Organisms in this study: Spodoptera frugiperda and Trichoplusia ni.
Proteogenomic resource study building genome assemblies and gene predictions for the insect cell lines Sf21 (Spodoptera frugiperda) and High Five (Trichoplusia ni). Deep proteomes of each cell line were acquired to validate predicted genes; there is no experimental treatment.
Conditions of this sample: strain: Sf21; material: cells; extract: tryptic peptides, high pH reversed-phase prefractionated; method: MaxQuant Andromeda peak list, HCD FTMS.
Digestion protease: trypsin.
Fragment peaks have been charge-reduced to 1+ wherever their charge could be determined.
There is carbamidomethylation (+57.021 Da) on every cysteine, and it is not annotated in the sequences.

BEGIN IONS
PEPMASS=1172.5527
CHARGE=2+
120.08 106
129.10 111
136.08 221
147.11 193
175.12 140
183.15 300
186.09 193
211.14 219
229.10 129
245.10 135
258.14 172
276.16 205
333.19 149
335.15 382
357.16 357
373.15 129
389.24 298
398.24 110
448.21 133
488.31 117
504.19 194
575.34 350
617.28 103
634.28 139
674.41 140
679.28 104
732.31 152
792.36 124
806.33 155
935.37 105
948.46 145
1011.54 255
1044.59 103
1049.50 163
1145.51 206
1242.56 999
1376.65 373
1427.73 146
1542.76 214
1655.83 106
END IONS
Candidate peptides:
1. GQPMQM[+15.9949]LDSDTISSYVSVIEK, medium
2. GQPM[+15.9949]QMLDSDTISSYVSVIEK, very low
Too few site-determining ions to place the modification firmly.
Species: Spodoptera frugiperda
Ions assigned (top candidate): [(129.10, "y1-H2O+"), (136.08, "Imm-Y"), (147.11, "y1+"), (186.09, "b2+"), (258.14, "y2-H2O+"), (276.16, "y2+"), (357.16, "QPM internal"), (389.24, "y3+"), (488.31, "y4+"), (504.19, "PMQM[+15.9949] internal"), (575.34, "y5+"), (617.28, "PMQM[+15.9949]L internal"), (674.41, "y6+"), (732.31, "PMQM[+15.9949]LD internal"), (1011.54, "y9+"), (1427.73, "y13+"), (1542.76, "y14+"), (1655.83, "y15+")]